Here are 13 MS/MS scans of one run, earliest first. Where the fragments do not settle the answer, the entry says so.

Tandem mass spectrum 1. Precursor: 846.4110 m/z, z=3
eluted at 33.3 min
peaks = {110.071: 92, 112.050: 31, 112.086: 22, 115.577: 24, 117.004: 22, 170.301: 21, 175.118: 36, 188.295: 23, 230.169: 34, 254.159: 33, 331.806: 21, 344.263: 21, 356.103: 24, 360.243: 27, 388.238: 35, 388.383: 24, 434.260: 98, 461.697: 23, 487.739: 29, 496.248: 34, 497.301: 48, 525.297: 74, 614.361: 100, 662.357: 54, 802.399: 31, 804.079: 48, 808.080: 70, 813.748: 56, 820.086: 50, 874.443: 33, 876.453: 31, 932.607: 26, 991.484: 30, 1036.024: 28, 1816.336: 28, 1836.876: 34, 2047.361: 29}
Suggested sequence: (tmt)-GTHHSQNPSPGSSS(ph)PRPSVVGR (likely); else (tmt)-GTHHSQNPS(ph)PGSSSPRPSVVGR (unlikely)
The doubt is over which residue is modified.
Labelled peaks (first sequence): y1 175.118, y6 614.361, y8(2+) 434.260, b2 388.238, b3 525.297, b4 662.357, b7 991.484, b7(2+) 496.248, b7-17(2+) 487.739, a2 360.243, a3 497.301, p-98(3+) 813.748, internal-PR 254.159, imm H 110.071, imm R-17 112.086, tag ion 230.169

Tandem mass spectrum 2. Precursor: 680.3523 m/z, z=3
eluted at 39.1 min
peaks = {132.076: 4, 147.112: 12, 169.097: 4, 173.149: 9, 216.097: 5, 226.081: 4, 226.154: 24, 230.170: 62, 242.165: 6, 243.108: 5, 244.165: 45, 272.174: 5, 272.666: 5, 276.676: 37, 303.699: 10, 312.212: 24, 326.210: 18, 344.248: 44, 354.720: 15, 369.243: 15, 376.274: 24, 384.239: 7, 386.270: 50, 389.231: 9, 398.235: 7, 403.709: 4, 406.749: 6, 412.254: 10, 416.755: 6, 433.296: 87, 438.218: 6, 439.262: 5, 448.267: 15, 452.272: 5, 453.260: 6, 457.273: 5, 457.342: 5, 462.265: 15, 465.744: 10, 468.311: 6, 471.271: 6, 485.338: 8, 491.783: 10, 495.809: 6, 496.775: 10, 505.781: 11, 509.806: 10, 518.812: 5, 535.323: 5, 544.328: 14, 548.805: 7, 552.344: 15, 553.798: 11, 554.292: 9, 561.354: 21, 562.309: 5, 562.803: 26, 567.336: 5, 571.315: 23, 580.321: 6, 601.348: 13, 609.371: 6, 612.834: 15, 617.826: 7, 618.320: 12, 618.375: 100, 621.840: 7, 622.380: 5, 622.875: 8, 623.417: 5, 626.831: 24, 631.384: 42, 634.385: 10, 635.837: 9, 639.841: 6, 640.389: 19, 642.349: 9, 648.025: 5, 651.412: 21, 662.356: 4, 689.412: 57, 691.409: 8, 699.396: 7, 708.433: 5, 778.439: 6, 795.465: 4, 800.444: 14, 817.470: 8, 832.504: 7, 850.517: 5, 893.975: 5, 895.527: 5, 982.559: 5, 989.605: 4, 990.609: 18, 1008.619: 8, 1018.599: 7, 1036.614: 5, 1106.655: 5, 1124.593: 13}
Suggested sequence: (tmt)-RPS(ph)VGSQSNQAGQGK(tmt) (confident)
Molecular formula: C75[13C]8H142N25[15N]2O30P
Source protein: Histone lysine demethylase PHF8 (PHF8, Q9UPP1)
Labelled peaks: y1 376.274, y2 433.296, y3 561.354, y4 618.375, y5 689.412, y6 817.470, b1 386.270, b2(2+) 242.165, b5(2+) 403.709, y3-17 544.328, y3-17(2+) 272.666, y4-17 601.348, y6-17 800.444, b3-98 552.344, b3-98(2+) 276.676, b4-98 651.412, b4-98(2+) 326.210, b5-98 708.433, b5-98(2+) 354.720, b6-98 795.465, b6-98(2+) 398.235, b6-18(2+) 438.218, b7-98(2+) 462.265, b8-98(2+) 505.781, b9-98 1124.593, b9-98(2+) 562.803, b10-98(2+) 626.831, b11-98(2+) 662.356, internal-SQ 216.097, internal-NQ 243.108, tag ion 230.170

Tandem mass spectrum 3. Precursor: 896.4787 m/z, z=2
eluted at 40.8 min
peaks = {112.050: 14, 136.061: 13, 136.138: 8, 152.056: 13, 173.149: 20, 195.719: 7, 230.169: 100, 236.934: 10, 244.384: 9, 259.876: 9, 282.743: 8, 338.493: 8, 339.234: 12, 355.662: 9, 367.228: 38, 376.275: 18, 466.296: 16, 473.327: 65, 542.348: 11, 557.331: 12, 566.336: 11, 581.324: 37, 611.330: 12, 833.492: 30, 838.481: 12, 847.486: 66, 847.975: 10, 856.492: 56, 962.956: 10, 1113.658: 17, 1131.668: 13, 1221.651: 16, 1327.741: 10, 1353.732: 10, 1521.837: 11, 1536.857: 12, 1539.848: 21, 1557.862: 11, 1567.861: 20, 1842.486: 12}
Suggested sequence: (tmt)-HVDSLSQRS(ph)PK(tmt) (probable)
Molecular formula: C68[13C]8H129N20[15N]2O25P
Source protein: Septin-9 (SEPTIN9, Q9UHD8)
Labelled peaks: y1 376.275, y2 473.327, b1 367.228, b2 466.296, b3 581.324, y3-98 542.348, y8-98 1113.658, y8-98(2+) 557.331, y10-98 1327.741, b9-98 1221.651, b9-98(2+) 611.330, a1 339.234, p-98(2+) 847.486, tag ion 230.169

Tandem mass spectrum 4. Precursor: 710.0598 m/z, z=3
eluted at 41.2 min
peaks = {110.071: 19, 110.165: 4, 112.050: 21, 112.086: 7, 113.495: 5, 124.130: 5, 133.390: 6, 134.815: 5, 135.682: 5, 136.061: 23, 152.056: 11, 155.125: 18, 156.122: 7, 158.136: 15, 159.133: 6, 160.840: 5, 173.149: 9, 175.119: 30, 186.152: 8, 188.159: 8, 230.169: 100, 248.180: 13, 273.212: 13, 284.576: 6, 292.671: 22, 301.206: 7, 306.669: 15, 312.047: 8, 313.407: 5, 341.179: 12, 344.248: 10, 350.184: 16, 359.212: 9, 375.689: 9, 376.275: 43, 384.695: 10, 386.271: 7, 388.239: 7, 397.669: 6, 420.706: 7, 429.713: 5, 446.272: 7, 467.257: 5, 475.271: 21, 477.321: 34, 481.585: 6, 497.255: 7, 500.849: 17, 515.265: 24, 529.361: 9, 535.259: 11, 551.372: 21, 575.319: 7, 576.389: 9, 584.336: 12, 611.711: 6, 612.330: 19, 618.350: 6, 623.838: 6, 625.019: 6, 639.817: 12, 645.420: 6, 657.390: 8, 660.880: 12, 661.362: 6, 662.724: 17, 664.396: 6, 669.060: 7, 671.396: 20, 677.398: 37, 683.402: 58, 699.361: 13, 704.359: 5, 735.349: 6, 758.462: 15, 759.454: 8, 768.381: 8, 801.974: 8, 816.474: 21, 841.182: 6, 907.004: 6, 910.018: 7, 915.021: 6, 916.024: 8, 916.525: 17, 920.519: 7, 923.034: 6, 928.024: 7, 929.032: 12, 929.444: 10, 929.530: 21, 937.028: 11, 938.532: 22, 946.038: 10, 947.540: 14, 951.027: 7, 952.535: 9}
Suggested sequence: (tmt)-ESS(ph)PK(tmt)K(tmt)EETVAR (possible); else (tmt)-ES(ph)SPK(tmt)K(tmt)EETVAR (unlikely)
The doubt is over which residue is modified.
Source protein: Male-specific lethal 1 homolog (MSL1, Q68DK7)
Labelled peaks (first sequence): y1 175.119, y4 446.272, y5 575.319, y6 704.359, y9(2+) 758.462, b1 359.212, b3-98 515.265, p-98(3+) 677.398, imm R-17 112.086, tag ion 230.169

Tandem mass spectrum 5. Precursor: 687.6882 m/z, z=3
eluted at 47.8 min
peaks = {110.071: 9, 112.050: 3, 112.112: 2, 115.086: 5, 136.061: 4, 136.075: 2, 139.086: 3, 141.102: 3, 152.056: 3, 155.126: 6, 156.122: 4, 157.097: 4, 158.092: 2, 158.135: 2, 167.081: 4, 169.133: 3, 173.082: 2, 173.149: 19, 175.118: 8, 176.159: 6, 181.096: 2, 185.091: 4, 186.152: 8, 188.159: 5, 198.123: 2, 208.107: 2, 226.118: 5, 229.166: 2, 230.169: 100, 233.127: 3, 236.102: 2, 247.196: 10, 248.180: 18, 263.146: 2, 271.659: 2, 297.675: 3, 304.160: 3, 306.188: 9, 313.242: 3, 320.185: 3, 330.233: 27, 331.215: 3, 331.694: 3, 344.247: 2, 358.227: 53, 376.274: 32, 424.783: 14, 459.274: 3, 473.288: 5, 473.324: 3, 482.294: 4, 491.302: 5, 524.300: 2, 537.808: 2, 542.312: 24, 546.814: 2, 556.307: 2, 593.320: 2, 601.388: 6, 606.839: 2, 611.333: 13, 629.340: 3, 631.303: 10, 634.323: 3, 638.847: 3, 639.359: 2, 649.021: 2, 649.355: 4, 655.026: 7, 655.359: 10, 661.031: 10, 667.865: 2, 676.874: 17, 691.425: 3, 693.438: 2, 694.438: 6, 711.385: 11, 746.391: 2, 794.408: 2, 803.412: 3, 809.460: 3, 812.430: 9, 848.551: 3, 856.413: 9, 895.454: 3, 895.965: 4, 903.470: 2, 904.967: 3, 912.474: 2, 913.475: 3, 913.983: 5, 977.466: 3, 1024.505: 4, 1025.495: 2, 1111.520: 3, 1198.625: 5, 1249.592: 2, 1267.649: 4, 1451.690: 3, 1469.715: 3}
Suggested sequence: (tmt)-QPSS(ph)PYEDK(tmt)DK(tmt) (confident)
Molecular formula: C79[13C]12H145N17[15N]3O31P
Source protein: Serine/arginine repetitive matrix protein 2 (SRRM2, Q9UQ35)
Labelled peaks: y1 376.274, y2 491.302, y3 848.551, y3(2+) 424.783, y4(2+) 482.294, y5(2+) 546.814, y7(2+) 676.874, b1 358.227, b3 542.312, y2-18 473.288, y5-18(2+) 537.808, y7-18(2+) 667.865, y8-98(2+) 711.385, b3-18 524.300, b4-98 611.333, b10-98(2+) 794.408, a1 330.233, p-98(3+) 655.026, imm Y 136.075, tag ion 230.169, p-98(3+) isotope 655.359

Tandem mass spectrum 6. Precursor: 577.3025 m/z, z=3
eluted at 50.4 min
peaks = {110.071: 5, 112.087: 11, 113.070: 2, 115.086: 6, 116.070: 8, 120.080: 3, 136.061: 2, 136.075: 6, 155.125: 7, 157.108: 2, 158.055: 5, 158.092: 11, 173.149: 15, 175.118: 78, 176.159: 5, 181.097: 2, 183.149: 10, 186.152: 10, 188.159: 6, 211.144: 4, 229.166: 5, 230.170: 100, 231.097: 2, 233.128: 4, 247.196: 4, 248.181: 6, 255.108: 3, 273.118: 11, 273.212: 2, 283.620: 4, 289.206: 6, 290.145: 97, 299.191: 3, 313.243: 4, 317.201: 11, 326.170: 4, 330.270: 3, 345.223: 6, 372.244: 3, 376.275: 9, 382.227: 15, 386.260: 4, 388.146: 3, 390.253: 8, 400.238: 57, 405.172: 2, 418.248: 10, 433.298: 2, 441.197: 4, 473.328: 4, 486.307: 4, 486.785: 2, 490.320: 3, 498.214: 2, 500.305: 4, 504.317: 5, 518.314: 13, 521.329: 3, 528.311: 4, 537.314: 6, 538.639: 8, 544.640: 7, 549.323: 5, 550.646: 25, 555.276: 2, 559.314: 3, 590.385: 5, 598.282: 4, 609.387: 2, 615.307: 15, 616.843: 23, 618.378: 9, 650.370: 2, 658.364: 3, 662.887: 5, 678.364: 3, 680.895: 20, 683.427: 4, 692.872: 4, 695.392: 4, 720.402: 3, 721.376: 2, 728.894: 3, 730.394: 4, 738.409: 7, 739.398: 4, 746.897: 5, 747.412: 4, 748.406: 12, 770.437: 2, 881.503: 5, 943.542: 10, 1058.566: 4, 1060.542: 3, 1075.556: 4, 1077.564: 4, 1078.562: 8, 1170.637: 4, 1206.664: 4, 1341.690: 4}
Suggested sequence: (tmt)-ST(ph)PYK(tmt)PIDDR (confident)
Molecular formula: C68[13C]8H123N16[15N]2O25P
Source protein: ATPase family gene 2 protein homolog A (AFG2A, Q8NB90)
Labelled peaks: y1 175.118, y2 290.145, y3 405.172, y5 615.307, y6(2+) 486.785, y8(2+) 616.843, b1 317.201, b2 498.214, y1-18 157.108, y1-17 158.092, y2-17 273.118, y3-17 388.146, y5-17 598.282, y7-18(2+) 559.314, y9-98(2+) 658.364, b2-98 400.238, a1 289.206, p-98(3+) 544.640, internal-PID 326.170, internal-PIDD 441.197, internal-PYK(tmt) 618.378, internal-K(tmt)PID 683.427, internal-PYK(tmt)PID 943.542, imm R-17 112.087, imm Y 136.075, tag ion 230.170

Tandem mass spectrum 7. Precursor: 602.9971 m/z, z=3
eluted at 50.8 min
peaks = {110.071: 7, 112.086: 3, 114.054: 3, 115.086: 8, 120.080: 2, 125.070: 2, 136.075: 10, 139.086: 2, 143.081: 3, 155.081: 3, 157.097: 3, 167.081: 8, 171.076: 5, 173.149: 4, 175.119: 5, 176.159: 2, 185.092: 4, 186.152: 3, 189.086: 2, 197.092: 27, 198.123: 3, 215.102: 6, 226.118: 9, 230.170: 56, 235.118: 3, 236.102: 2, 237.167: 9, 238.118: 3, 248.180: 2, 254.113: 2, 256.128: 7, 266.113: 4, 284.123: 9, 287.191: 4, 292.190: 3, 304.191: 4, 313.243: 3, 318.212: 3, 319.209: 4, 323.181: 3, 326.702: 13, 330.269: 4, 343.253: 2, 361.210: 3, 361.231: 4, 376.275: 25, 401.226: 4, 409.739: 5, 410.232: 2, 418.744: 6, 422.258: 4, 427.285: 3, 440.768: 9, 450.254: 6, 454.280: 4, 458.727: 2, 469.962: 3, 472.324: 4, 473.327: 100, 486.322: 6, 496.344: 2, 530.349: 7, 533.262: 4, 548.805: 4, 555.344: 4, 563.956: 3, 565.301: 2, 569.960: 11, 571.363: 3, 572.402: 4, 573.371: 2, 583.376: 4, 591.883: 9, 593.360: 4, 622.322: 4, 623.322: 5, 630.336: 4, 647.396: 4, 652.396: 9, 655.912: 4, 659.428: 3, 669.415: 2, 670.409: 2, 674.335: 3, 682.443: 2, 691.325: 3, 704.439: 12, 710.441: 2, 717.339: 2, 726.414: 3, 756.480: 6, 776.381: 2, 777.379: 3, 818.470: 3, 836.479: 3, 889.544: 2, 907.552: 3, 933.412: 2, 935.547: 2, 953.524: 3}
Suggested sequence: (ac)-ATSPQK(tmt)S(ph)PSVPK(tmt) (confident)
Molecular formula: C71[13C]8H134N17[15N]2O26P
Source protein: Alpha-parvin (PARVA, Q9NVD7)
Labelled peaks: y1 376.275, y2 473.327, y2(2+) 237.167, y4 659.428, y5 756.480, b1 114.054, b2 215.102, y7-98(2+) 591.883, y8-98(2+) 655.912, y9-98(2+) 704.439, b2-18 197.092, b3-18 284.123, b7-98 953.524, internal-PQK(tmt) 583.376, internal-SPQK(tmt) 670.409, tag ion 230.170

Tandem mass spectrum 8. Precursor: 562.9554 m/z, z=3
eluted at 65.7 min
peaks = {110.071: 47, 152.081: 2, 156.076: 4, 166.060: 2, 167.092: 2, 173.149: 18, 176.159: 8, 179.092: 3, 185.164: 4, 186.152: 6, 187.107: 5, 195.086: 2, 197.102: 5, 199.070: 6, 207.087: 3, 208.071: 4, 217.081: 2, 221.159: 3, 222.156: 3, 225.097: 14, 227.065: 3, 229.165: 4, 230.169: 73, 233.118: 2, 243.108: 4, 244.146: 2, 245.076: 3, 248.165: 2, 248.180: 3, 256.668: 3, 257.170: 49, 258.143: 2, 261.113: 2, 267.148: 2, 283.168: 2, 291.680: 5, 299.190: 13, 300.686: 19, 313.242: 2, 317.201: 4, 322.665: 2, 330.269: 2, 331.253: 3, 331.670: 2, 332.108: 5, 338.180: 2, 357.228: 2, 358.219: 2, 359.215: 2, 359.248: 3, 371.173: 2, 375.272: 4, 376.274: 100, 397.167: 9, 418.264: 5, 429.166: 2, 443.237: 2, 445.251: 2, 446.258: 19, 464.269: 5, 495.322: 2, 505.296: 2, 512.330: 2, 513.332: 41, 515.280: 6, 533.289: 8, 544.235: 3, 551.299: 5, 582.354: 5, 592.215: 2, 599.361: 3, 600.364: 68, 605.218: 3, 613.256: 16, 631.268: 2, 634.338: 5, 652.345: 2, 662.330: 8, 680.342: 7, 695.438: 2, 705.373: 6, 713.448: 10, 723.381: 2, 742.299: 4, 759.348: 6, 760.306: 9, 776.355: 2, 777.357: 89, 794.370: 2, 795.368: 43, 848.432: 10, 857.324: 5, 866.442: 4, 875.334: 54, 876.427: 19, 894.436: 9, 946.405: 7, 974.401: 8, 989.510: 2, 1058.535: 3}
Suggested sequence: (tmt)-S(ph)FSEDVISHK(tmt) (confident)
Molecular formula: C66[13C]8H118N15[15N]2O25P
Labelled peaks: y1 376.274, y2 513.332, y2(2+) 257.170, y3 600.364, y3(2+) 300.686, y4 713.448, y4(2+) 357.228, b1 397.167, b2 544.235, b3 631.268, b4 760.306, b5 875.334, b6 974.401, y1-17 359.248, y2-18 495.322, y3-18 582.354, y3-18(2+) 291.680, y4-18 695.438, b2-98 446.258, b3-98 533.289, b3-18 613.256, b4-98 662.330, b4-18 742.299, b5-98 777.357, b5-18 857.324, b6-98 876.427, b7-98 989.510, a6 946.405, internal-SH-28 197.102, internal-SE-18 199.070, internal-SH-18 207.087, internal-SE 217.081, internal-SH 225.097, internal-ED-18 227.065, internal-ED 245.076, internal-SED 332.108, internal-ISH 338.180, imm H 110.071, tag ion 230.169

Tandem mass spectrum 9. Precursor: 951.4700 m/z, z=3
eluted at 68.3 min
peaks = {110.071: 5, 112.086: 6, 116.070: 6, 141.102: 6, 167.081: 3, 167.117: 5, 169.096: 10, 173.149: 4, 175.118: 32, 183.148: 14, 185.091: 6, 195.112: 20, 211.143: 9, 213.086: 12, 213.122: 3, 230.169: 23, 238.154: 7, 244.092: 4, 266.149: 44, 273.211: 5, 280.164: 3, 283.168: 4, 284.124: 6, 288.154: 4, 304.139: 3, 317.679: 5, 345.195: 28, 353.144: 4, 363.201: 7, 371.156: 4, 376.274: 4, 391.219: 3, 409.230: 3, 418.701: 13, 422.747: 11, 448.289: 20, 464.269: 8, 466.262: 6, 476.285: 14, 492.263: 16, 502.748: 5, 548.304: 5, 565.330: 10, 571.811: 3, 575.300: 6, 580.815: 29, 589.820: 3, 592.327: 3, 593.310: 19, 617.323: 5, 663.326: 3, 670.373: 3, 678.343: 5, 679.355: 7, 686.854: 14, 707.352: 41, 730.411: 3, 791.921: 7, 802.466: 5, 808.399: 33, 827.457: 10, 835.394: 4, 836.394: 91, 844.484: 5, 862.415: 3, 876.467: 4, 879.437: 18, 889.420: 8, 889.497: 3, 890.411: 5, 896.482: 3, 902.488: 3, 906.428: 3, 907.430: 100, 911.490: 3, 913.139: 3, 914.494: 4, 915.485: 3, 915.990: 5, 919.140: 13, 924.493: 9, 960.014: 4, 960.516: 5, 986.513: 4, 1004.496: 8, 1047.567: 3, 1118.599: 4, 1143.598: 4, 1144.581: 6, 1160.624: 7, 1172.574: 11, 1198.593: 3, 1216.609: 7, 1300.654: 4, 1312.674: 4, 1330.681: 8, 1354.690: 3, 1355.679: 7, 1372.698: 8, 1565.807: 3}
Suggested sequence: (tmt)-DFTNEAPPAPLPDASASPLS(ph)PHRR (confident)
Molecular formula: C119[13C]4H192N34[15N]O41P
Source protein: Myosin phosphatase Rho-interacting protein (MPRIP, Q6WCQ1)
Labelled peaks: y1 175.118, y4 565.330, y4(2+) 283.168, b1 345.195, b2 492.263, b3 593.310, b4 707.352, b5 836.394, b6 907.430, b9 1172.574, y4-17 548.304, y5-98(2+) 317.679, y7-98 844.484, y7-98(2+) 422.747, y8-98(2+) 466.262, y11-98 1160.624, y11-98(2+) 580.815, y13-98 1372.698, y13-98(2+) 686.854, y15-98(2+) 791.921, y18-98(2+) 924.493, y19-98(2+) 960.014, b3-18 575.300, b6-18 889.420, b6-17 890.411, a2 464.269, a4 679.355, a5 808.399, a6 879.437, a9 1144.581, internal-AP-28 141.102, internal-SP-18 167.081, internal-PP-28 167.117, internal-AP 169.096, internal-PL-28 183.148, internal-SP 185.091, internal-PP 195.112, internal-PL 211.143, internal-PD 213.086, internal-NE 244.092, internal-APP 266.149, internal-PDA 284.124, internal-PPAP 363.201, internal-PDAS 371.156, internal-PHR 391.219, internal-PPAPL 476.285, imm H 110.071, imm R-17 112.086, tag ion 230.169, y19-98(2+) isotope 960.516

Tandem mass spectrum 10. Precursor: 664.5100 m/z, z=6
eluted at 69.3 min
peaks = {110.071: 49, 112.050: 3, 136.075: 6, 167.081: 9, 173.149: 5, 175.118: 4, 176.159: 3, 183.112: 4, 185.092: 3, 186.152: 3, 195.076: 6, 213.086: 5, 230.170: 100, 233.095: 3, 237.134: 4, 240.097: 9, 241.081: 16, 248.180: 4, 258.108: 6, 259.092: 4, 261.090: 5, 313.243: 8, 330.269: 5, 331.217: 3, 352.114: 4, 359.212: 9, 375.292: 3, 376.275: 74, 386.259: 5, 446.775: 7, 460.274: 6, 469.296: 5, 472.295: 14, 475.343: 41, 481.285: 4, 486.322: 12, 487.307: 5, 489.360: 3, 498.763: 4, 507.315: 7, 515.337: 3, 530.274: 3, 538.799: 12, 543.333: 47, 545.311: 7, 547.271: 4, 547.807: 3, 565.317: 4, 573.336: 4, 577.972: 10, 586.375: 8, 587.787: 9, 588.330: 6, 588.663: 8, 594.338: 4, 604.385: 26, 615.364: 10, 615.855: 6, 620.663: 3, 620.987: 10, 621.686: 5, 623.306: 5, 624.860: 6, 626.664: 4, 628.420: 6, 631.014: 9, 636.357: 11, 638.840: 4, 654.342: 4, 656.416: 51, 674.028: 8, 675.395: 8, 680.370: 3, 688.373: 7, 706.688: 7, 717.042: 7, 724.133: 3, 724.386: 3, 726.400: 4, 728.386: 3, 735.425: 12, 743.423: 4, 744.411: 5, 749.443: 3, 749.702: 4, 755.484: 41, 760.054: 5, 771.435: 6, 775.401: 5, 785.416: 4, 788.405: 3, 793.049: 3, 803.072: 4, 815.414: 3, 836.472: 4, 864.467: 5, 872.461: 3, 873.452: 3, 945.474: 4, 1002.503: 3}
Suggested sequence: (tmt)-EIAIVHS(ph)DAEK(tmt)EQEEEEQK(tmt)QEMEVK(tmt) (confident)
Molecular formula: C156[13C]16H282N37[15N]4O61PS
Source protein: Pinin (PNN, Q9H307)
Labelled peaks: y1 376.275, y2 475.343, y3 604.385, y4 735.425, y5 864.467, y7(2+) 675.395, b1 359.212, b2 472.295, b3 543.333, b4 656.416, b5 755.484, b6(2+) 446.775, b7(2+) 530.274, b8(2+) 587.787, b9(2+) 623.306, b11(3+) 577.972, b12(3+) 620.987, b14(3+) 706.688, b15(3+) 749.702, y3-18 586.375, b7-98(2+) 481.285, b8-98(2+) 538.799, b10-98(2+) 638.840, a1 331.217, a3 515.337, a4 628.420, internal-EM-28 233.095, internal-VH 237.134, internal-EQ-18 240.097, internal-EE-18 241.081, internal-EQ 258.108, internal-EE 259.092, internal-EM 261.090, internal-EK(tmt)-18 469.296, internal-QK(tmt) 486.322, internal-EK(tmt) 487.307, internal-K(tmt)EQ 615.364, internal-EQK(tmt)Q 743.423, internal-EK(tmt)EQ 744.411, imm H 110.071, tag ion 230.170

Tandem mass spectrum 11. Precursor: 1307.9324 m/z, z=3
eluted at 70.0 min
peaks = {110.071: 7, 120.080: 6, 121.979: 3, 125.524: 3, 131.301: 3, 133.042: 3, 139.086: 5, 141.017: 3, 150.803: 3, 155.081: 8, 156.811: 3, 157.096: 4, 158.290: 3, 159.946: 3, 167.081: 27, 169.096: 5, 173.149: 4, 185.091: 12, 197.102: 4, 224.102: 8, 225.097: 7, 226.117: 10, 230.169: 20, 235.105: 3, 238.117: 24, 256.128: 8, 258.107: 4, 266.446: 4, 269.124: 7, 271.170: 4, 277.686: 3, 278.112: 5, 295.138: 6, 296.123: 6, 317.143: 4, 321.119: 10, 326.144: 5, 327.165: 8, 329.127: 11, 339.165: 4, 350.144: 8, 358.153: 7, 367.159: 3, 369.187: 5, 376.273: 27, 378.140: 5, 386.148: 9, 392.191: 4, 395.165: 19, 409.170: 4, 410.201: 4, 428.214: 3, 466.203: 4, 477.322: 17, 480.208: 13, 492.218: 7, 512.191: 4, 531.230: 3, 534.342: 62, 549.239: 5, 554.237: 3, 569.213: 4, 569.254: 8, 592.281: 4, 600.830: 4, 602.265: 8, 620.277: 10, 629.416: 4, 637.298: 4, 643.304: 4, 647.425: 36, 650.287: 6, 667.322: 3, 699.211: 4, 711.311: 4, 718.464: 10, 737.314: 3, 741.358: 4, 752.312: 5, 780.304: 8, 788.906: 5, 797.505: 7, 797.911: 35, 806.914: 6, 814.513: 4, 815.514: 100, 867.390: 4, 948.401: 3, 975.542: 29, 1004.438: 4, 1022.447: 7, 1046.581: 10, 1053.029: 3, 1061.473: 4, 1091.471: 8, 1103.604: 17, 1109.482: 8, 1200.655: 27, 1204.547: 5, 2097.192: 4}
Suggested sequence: (ac)-AEPSAATQSHSISSSSFGAEPSAPGGGGS(ph)PGAC(cam)PALGTK(tmt) (possible); else (ac)-AEPSAATQSHSISSSSFGAEPS(ph)APGGGGSPGAC(cam)PALGTK(tmt) (unlikely); else (ac)-AEPSAATQSHSIS(ph)SSSFGAEPSAPGGGGSPGAC(cam)PALGTK(tmt) (unlikely); else (ac)-AEPSAATQSHSISSSS(ph)FGAEPSAPGGGGSPGAC(cam)PALGTK(tmt) (unlikely)
The doubt is over which residue is modified.
Labelled peaks (first sequence): y1 376.273, y2 477.322, y3 534.342, y4 647.425, y5 718.464, y6 815.514, y7 975.542, y8 1046.581, y9 1103.604, y10 1200.655, y10(2+) 600.830, y13(2+) 741.358, b6 569.254, b10 1022.447, b11 1109.482, y4-18 629.416, y6-18 797.505, y16-98(2+) 797.911, b4-18 409.170, b5-18 480.208, b10-18 1004.438, b11-18 1091.471, b12-18 1204.547, internal-PG 155.081, internal-PS-28 157.096, internal-PS-18 167.081, internal-AP 169.096, internal-PS 185.091, internal-SH-28 197.102, internal-SH 225.097, internal-APG 226.117, internal-SF 235.105, internal-PSA-18 238.117, internal-PSA 256.128, internal-GAE 258.107, internal-PGGG 269.124, internal-TQS 317.143, internal-PGGGG 326.144, internal-PSAA 327.165, internal-AC(cam)P 329.127, internal-PGAC(cam) 386.148, internal-PSAPG 410.201, internal-PSAAT 428.214, internal-PGAC(cam)PA 554.237, imm H 110.071, imm F 120.080, imm C(cam) 133.042, tag ion 230.169

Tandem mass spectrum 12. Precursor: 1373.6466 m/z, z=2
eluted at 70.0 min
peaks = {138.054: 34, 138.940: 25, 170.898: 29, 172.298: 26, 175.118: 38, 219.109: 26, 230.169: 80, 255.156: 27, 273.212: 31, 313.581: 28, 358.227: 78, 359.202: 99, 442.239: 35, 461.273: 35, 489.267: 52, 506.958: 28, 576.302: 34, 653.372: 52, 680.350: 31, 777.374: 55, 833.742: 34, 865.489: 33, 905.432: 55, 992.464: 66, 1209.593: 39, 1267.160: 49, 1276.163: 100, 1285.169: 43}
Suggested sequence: (tmt)-AGMSSNQSISS(ph)PVLDAVPRT(ph)PSR (possible); else (tmt)-AGMSSNQSIS(ph)SPVLDAVPRT(ph)PSR (unlikely)
The doubt is over which residue is modified.
Labelled peaks (first sequence): y1 175.118, y3 359.202, b2 358.227, b3 489.267, b4 576.302, b6 777.374, b7 905.432, b8 992.464, y4-98 442.239, y8-98 865.489, a1 273.212, a3 461.273, tag ion 230.169

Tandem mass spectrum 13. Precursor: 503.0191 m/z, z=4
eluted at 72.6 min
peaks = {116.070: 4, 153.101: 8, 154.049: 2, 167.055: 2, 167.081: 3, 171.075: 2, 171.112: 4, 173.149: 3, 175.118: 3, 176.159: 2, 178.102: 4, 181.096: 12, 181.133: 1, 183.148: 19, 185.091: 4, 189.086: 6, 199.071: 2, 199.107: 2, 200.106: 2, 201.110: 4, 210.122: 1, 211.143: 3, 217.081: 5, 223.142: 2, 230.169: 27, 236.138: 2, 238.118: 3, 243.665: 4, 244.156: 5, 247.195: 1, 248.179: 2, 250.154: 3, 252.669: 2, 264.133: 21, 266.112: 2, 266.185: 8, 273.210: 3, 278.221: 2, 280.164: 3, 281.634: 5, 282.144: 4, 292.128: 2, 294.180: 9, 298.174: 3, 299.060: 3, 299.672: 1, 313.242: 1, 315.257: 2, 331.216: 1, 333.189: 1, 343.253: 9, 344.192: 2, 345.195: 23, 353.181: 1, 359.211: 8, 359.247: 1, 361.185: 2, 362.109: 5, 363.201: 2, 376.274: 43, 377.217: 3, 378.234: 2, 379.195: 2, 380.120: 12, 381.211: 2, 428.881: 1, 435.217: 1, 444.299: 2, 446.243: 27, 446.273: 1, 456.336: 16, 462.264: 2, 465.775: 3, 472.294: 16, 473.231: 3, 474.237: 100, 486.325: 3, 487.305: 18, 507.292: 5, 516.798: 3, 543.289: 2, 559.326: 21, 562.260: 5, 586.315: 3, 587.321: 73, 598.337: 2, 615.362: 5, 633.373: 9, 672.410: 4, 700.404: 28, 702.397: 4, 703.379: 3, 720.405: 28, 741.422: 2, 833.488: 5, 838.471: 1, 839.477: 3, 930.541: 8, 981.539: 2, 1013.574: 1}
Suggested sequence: (tmt)-DEILPTT(ph)PISEQK(tmt) (probable)
Molecular formula: C80[13C]8H148N17[15N]2O31P
Source protein: Small ribosomal subunit protein uS3 (RPS3, P23396)
Labelled peaks: y1 376.274, y2(2+) 252.669, y3 633.373, y4 720.405, y5 833.488, y6 930.541, y6(2+) 465.775, b1 345.195, b2 474.237, b3 587.321, b4 700.404, y1-17 359.247, y2-18 486.325, y2-17 487.305, y2-17(2+) 244.156, y3-18 615.362, y4-18 702.397, y4-17 703.379, y7-98 1013.574, y7-98(2+) 507.292, b7-98 981.539, a2 446.243, a3 559.326, a4 672.410, internal-PT-28 171.112, internal-PT-18 181.096, internal-LP-28 183.148, internal-SE-28 189.086, internal-SE-18 199.071, internal-PT 199.107, internal-LP 211.143, internal-SE 217.081, internal-PIS-18 280.164, internal-PIS 298.174, internal-PTT(ph)-18 362.109, internal-PTT(ph) 380.120, tag ion 230.169

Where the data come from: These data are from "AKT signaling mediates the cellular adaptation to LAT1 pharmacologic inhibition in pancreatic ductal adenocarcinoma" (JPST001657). Origin (species): Homo sapiens. The enzyme used for digestion was trypsin. Measured on Q Exactive.